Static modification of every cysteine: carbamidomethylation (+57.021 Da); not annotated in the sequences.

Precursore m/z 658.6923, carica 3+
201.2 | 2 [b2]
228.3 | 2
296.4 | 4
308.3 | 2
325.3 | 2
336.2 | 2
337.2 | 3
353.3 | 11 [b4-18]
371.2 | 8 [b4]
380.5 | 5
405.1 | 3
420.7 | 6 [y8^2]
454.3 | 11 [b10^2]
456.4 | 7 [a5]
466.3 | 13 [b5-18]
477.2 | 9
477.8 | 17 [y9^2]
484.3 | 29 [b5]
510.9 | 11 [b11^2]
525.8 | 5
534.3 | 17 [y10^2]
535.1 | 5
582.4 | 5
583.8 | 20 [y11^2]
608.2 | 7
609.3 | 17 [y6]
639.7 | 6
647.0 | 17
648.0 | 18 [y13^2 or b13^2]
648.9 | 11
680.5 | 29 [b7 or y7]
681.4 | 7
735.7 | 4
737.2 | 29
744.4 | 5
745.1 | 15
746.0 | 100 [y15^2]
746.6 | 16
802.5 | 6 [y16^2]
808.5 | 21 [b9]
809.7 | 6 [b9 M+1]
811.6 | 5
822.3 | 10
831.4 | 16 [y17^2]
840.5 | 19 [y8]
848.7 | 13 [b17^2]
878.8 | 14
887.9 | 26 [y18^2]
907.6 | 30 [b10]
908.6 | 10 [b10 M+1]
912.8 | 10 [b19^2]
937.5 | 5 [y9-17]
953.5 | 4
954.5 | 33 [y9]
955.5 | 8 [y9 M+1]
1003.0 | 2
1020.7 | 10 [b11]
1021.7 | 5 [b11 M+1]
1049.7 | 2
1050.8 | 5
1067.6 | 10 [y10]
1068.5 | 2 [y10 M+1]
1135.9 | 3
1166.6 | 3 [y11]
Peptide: ISLGLPVGAVINCADNTGAK[+4.0251] [secure]
PTMs: a SILAC label on K20; Formula: C84H140[2H]4N24O28S; Calculated mass: 1973.0554 Da; Precursor mass error: -0.2 ppm; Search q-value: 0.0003; Protein match: Large ribosomal subunit protein uL14 (RPL23, P62829); Position in protein: 16-35; Taxon: Homo sapiens; Stretches of unproven order: I1-S2, P6-A9, C13-A14, D15-T17, G18-A19

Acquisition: Source organism: Homo sapiens. Affinity purification of GFP-tagged H/ACA RNP proteins (NAF1, NHP2, GAR1) from inducible HEK293 cells with SILAC labelling against control cells without the tagged protein. The aim is to map the interactome and the assembly intermediates of box H/ACA RNPs. The sample: strain: Flp-In T-REx 293; material: cells; time: 3 h induction. The proteins had been digested by trypsin. MS instrument: LTQ Orbitrap Elite. MS2 resolution: low (0.5 m/z tolerance).